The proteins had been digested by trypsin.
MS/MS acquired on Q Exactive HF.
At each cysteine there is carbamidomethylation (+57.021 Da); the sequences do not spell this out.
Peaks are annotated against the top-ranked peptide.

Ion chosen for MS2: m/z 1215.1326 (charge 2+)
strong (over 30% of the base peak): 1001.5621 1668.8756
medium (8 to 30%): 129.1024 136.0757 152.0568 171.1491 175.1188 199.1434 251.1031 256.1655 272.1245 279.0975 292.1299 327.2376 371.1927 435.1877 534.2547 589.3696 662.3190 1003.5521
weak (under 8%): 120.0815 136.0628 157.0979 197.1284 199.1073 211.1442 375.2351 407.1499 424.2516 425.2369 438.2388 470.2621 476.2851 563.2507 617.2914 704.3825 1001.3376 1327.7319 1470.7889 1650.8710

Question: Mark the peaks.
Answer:
internal VG-CO 129.1024
imm. Y 136.0757
internal VG 157.0979
a2 171.1491
y1 175.1188
internal PT 199.1073
b2 199.1434
internal LP 211.1442
internal DY-CO 251.1031
b3 256.1655
internal GVD 272.1245
internal DY 279.0975
internal YQ 292.1299
internal VGVD 371.1927
y3 375.2351
internal GVDY 435.1877
b5 470.2621
y4 476.2851
y5 589.3696
y6 704.3825
y9 1001.5621
y14 1470.7889
y16-H2O 1650.8710
y16 1668.8756

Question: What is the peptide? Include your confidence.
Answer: VVGVDYQPTGSLPDPLSDLTSLR
Reliability: 99%

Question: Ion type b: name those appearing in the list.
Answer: b2, b3 and b5.

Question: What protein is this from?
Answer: X8 domain-containing protein (PROFUN_08340, A0A2P6NI47, Planoprotostelium fungivorum), residues 539 to 561.

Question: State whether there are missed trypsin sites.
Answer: There are none.